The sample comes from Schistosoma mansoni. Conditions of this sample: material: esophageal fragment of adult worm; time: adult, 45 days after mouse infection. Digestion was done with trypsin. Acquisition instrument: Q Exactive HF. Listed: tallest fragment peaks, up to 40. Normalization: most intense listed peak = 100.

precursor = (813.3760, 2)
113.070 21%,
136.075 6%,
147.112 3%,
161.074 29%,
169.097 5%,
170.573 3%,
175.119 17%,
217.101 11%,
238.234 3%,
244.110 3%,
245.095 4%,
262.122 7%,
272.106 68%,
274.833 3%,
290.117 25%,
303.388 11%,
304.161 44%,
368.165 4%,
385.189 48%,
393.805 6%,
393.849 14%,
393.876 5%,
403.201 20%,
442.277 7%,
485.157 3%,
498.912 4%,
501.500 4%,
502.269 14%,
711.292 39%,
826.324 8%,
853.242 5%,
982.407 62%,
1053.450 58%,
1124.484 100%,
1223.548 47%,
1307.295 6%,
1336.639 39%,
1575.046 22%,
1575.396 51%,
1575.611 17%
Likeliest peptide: (+57.02)-MTLVAAGVDYEDER 65%
Peak labels: {"175.119": "y1", "304.161": "y2", "711.292": "y5", "826.324": "y6", "982.407": "y8", "1053.450": "y9", "1124.484": "y10", "1223.548": "y11", "1336.639": "y12", "290.117": "b2", "403.201": "b3", "502.269": "b4", "272.106": "b2-H2O", "385.189": "b3-H2O", "161.074": "a1", "262.122": "a2", "136.075": "immonium Y"}